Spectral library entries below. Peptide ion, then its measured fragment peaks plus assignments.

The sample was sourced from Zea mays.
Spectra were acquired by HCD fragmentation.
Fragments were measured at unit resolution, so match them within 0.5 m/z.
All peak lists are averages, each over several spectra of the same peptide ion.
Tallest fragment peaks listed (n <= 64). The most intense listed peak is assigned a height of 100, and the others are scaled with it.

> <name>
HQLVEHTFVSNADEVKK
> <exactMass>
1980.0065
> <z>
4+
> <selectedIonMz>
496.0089
129.46(100) | 130.32(21) | 136.09(17) | 147.14(44) (y1) | 155.14(17) |
157.13(26) | 175.18(14) | 185.12(29) | 221.19(23) | 228.19(23) |
243.28(13) | 245.12(18) | 246.17(13) | 249.20(30) (b2-NH3) | 266.12(33) (b2) |
275.30(28) (y2) | 301.22(16) | 372.80(42) (b6²⁺) | 374.33(17) (y3) | 379.41(15) |
400.43(18) | 401.36(34) | 414.42(60) | 423.39(65) (b7²⁺) | 459.95(14) |
464.38(60) | 473.90(27) | 474.83(23) | 477.69(27) | 478.37(34) (b4) |
482.95(25) | 485.42(21) (y4-H2O) | 486.53(19) | 487.67(50) | 488.35(25) |
491.37(15) | 503.40(21) (y4) | 532.40(20) | 537.51(21) (b9-H2O²⁺) | 546.49(37) (b9²⁺) |
569.37(17) | 572.48(18) | 580.77(41) | 581.52(23) | 589.69(20) |
599.65(18) | 605.49(16) | 606.40(51) | 607.43(41) | 618.45(45) (y5) |
633.43(25) | 638.06(25) (b11-H2O²⁺) | 647.06(19) (b11²⁺) | 682.50(20) (b12²⁺) | 689.45(21) (y6) |
719.55(13) | 744.51(13) (b6) | 746.46(27) | 781.57(13) | 806.53(60) |
807.54(15) | 845.54(24) (b7) | 877.54(31) | 890.58(14) (y8)
Confidence in the match: 99%

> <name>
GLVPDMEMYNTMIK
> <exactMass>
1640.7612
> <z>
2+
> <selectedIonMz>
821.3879
129.33(50) | 130.31(22) | 136.02(39) (imm(Y)) | 143.14(88) (a2) | 147.15(41) (y1) |
157.11(16) | 159.09(20) | 171.11(70) (b2) | 175.13(31) | 185.10(53) |
199.23(17) | 201.16(20) | 213.14(100) | 225.19(22) | 260.25(19) (y2) |
261.20(18) | 262.14(17) | 270.17(22) (b3) | 344.12(33) | 361.35(16) |
375.30(19) | 430.26(22) | 448.31(18) | 455.21(17) | 473.28(52) |
474.40(16) | 492.32(34) (y4) | 528.32(21) | 604.35(26) | 606.42(33) (y5) |
641.36(15) | 687.04(81) (y11²⁺) | 687.94(17) | 736.63(17) (y12²⁺) | 767.39(19) |
769.48(62) (y6) | 770.45(27) (y6 13C) | 804.54(87) | 812.68(46) (prec-H2O²⁺) | 844.59(16) |
882.50(36) | 883.47(24) | 900.50(67) (y7) | 901.46(31) (y7 13C) | 964.47(16) |
965.50(18) | 981.64(17) | 982.57(26) | 995.63(46) | 996.64(23) |
1029.54(41) (y8) | 1030.53(28) (y8 13C) | 1096.54(16) | 1160.60(64) (y9) | 1161.60(37) (y9 13C) |
1162.57(16) | 1195.75(16) | 1257.74(16) | 1275.59(46) (y10) | 1276.59(33) (y10 13C) |
1277.64(15) | 1372.68(81) (y11) | 1373.63(76) (y11 13C) | 1374.63(29)
Confidence in the match: 98%

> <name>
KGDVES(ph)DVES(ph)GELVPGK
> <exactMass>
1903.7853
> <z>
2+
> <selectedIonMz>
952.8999
129.11(6) (y1-H2O) | 147.10(9) (y1) | 173.10(2) | 204.15(13) (y2) | 205.12(1) |
283.16(7) | 301.19(100) (y3 or b3) | 302.19(10) | 400.27(7) | 529.27(2) (b5) |
597.30(1) | 768.43(1) (y8-H3PO4) | 812.42(3) (b8-H3PO4) | 855.23(9) | 880.51(1) |
910.42(3) (b8) | 941.56(2) (b9-H3PO4) | 1010.45(2) | 1039.44(1) (b9) | 1108.47(2) (b10-H3PO4) |
1196.56(3) | 1197.53(1) | 1294.55(3) (b12-H3PO4) | 1295.52(2) (b12-H3PO4 13C) | 1309.66(4) |
1310.63(3) | 1380.70(2) | 1381.80(2) | 1390.70(3) | 1391.71(2) |
1392.58(1) | 1407.63(3) | 1408.70(16) | 1409.67(13) | 1426.72(2) |
1427.61(1) | 1506.69(6) | 1507.67(4)
Confidence in the match: 99%

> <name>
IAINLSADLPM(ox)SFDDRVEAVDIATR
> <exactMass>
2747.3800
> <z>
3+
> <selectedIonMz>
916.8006
157.18(17) (a2 or y1-H2O) | 175.15(8) (y1) | 183.19(7) | 185.16(29) (b2) | 200.19(12) |
228.21(28) | 253.26(9) | 254.20(6) | 298.29(8) (b3) | 299.22(17) |
341.28(12) | 367.34(7) | 384.39(7) (a4) | 395.31(7) (b4-NH3) | 412.35(26) (b4) |
413.36(6) (b4 13C) | 460.38(42) (y4) | 461.37(9) (y4 13C) | 480.42(6) | 481.41(6) |
525.40(6) (b5) | 565.54(16) (y10²⁺) | 622.97(14) (y11²⁺) | 623.58(9) | 745.59(9) (y7) |
797.64(8) (y14²⁺) | 887.74(41) | 888.57(12) | 911.29(7) | 919.78(64) (y16²⁺) |
920.62(15) | 944.28(53) | 945.21(15) | 967.26(5) (y17-H2O²⁺) | 976.32(61) (y17²⁺) |
977.13(15) | 1001.82(23) | 1002.67(8) | 1033.82(34) (y18²⁺) | 1034.65(13) |
1037.31(31) | 1038.18(9) | 1069.38(35) (y19²⁺) | 1070.14(13) | 1071.74(8) |
1080.89(81) | 1081.68(26) | 1104.32(9) | 1112.85(100) (y20²⁺) | 1113.62(40) |
1129.72(7) (y10) | 1137.38(20) | 1138.27(8) | 1169.35(25) (y21²⁺) | 1170.19(13) |
1185.84(8) | 1194.45(29) | 1195.23(14) | 1217.44(6) | 1218.29(6) |
1226.44(31) (y22²⁺) | 1227.28(18) | 1251.01(7) | 1282.99(8) (y23²⁺)
Confidence in the match: 99%